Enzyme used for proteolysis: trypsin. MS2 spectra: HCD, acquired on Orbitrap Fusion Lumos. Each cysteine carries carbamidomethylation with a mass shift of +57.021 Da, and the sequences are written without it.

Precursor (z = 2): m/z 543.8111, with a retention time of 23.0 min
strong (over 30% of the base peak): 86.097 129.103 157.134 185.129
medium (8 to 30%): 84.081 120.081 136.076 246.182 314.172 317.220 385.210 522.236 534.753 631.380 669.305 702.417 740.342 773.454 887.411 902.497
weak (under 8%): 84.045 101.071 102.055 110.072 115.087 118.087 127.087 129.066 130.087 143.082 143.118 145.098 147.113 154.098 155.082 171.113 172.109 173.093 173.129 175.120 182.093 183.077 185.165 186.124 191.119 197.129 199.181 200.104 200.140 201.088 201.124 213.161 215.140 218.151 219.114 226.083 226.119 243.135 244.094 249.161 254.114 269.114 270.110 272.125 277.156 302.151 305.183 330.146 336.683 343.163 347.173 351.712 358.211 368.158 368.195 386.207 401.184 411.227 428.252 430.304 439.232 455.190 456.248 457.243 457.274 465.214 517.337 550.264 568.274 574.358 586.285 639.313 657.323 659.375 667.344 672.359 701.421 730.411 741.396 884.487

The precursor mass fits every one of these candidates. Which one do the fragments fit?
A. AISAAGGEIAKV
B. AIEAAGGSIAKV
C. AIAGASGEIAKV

B, sequence AIEAAGGSIAKV. The number of matched b and y ions is 7 for A, 16 for B and 7 for C.

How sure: secure
Assigned peaks: 84.045 is imm(E-H2O), 84.081 is imm(K-NH3), 86.097 is imm(L/I), 101.071 is int AG-CO, 102.055 is imm(E), 115.087 is int AA-CO, 118.087 is y1, 129.066 is int AG, 143.082 is int AA, 157.134 is a2, 173.093 is int EA-CO, 173.129 is int SI-CO, 183.077 is int EA-H2O, 185.129 is b2, 200.140 is int AK, 201.088 is int EA, 201.124 is int SI, 215.140 is int IE-CO, 243.135 is int IE, 246.182 is y2, 254.114 is int EAA-H2O, 272.125 is int EAA, 314.172 is b3, 317.220 is y3, 351.712 is y8++, 385.210 is b4, 428.252 is a5, 430.304 is y4, 456.248 is b5, 517.337 is y5, 574.358 is y6, 631.380 is y7, 639.313 is b8-H2O, 657.323 is b8, 702.417 is y8, 773.454 is y9, 884.487 is y10-H2O, 902.497 is y10
Another precursor seems to contribute: QAFAFGCGTK (2+, m/z 543.76): 147.113 is y1, 200.104 is b2, 305.183 is y3, 347.173 is b3, 465.214 is y4, 522.236 is y5, 669.305 is y6, 740.342 is y7, 887.411 is y8